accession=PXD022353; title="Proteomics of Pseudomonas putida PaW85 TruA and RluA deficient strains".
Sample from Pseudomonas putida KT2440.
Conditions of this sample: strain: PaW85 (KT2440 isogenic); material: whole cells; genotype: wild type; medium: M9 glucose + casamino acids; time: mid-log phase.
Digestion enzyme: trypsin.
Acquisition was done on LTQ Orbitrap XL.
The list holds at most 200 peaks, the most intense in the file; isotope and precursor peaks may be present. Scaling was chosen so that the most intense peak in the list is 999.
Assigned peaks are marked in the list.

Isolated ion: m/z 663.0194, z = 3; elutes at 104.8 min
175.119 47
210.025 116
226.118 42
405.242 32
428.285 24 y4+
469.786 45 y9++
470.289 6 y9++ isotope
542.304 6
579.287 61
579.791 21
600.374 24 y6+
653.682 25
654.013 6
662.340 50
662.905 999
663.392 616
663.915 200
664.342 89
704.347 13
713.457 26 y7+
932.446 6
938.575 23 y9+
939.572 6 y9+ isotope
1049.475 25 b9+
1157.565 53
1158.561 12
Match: RLQASM[Oxidation]TMNPQLTAPIAK [0.30]; alternatively RLQASMTM[Oxidation]NPQLTAPIAK [0.25]; alternatively none of these [0.45]
Localization is not certain.
Observed mass: 1986.036 Da